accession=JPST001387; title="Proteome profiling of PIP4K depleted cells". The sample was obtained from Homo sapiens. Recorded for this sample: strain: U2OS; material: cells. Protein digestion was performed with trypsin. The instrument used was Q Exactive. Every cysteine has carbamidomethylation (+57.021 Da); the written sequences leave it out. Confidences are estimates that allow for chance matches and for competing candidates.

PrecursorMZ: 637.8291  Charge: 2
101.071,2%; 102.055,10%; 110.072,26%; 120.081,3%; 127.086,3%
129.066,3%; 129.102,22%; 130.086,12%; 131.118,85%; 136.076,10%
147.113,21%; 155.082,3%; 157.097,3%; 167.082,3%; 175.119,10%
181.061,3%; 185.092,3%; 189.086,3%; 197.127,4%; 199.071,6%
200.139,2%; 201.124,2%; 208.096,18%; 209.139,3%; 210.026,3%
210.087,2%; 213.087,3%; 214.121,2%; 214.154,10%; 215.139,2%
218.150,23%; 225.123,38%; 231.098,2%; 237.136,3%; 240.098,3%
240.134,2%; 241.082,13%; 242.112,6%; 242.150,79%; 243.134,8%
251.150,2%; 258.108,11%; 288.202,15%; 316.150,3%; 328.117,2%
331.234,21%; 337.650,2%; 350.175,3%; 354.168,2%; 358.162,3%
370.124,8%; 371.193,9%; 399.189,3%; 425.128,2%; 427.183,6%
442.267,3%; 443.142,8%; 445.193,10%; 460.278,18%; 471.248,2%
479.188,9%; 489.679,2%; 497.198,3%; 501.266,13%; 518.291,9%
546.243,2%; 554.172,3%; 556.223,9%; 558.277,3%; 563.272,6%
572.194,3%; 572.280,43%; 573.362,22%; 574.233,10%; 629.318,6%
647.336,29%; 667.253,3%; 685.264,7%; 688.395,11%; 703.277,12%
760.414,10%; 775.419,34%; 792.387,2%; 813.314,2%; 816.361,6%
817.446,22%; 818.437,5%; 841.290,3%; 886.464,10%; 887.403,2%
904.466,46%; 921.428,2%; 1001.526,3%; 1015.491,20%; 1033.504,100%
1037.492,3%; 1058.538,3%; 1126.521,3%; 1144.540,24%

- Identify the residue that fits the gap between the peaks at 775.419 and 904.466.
  Between the peaks lies a gap of 129.047, matching glutamate (E), for which the residue mass is 129.043.

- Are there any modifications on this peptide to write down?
  Negative.

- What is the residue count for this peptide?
  Peptide length = 11 residues.

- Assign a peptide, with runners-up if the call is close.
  {"LQEESDLELAK": 0.99}

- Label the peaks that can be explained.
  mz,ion
101.071,imm. Q
102.055,imm. E
129.102,y1-H2O
130.086,y1-NH3
147.113,y1
200.139,y2-H2O
201.124,y2-NH3
214.154,a2
215.139,internal LE-CO
218.150,y2
225.123,b2-NH3
240.098,internal QE-H2O
242.150,b2
243.134,internal LE
258.108,internal QE
316.150,internal SDL
331.234,y3
354.168,b3-NH3
358.162,internal DLE
371.193,b3
442.267,y4-H2O
445.193,internal ESDL
460.278,y4
471.248,internal DLEL
572.280,y10-H2O²⁺
573.362,y5
629.318,p-NH3²⁺
685.264,b6-NH3
688.395,y6
775.419,y7
904.466,y8
1015.491,y9-H2O
1033.504,y9
1144.540,y10-NH3

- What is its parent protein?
  Eukaryotic translation initiation factor 3 subunit J (EIF3J, O75822), residues 123 to 133.